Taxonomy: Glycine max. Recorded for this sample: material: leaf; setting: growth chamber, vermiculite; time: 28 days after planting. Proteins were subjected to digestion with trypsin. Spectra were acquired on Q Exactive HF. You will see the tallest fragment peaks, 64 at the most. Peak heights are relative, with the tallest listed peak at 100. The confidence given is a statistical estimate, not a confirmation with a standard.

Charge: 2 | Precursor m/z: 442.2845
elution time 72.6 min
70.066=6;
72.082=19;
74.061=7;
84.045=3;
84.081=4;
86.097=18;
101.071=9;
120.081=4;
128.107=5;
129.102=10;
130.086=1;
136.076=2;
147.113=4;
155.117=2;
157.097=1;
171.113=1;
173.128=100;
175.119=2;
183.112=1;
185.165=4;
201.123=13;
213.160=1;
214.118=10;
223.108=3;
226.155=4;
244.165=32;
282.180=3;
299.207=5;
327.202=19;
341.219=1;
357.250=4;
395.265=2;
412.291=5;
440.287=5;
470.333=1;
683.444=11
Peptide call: TVGGVLLPK - secure, 99%
Modified residues: none
Calculated monoisotopic mass: 882.5539 Da
Error: +0.7 ppm
Matched intensity: 84%
Precursor neutral mass: 882.554 Da
Residues the ladder does not order: T1-V2, G3-V5
Annotation:
70.066=6 [imm(P)];
72.082=19 [imm(V)];
74.061=7 [a(1)];
84.045=3 [none];
84.081=4 [imm(K-NH3)];
86.097=18 [imm(L/I)];
101.071=9 [none];
120.081=4 [none];
128.107=5 [none];
129.102=10 [y(1)-H2O];
130.086=1 [y(1)-NH3];
136.076=2 [none];
147.113=4 [y(1)];
155.117=2 [none];
157.097=1 [internal VG];
171.113=1 [none];
173.128=100 [a(2)];
175.119=2 [none];
183.112=1 [b(2)-H2O];
185.165=4 [internal VL-CO];
201.123=13 [b(2)];
213.160=1 [internal VL];
214.118=10 [internal VGG];
223.108=3 [none];
226.155=4 [y(2)-H2O];
244.165=32 [y(2)];
282.180=3 [none];
299.207=5 [none];
327.202=19 [internal GGVL];
341.219=1 [none];
357.250=4 [y(3)];
395.265=2 [none];
412.291=5 [none];
440.287=5 [none];
470.333=1 [y(4)];
683.444=11 [y(7)]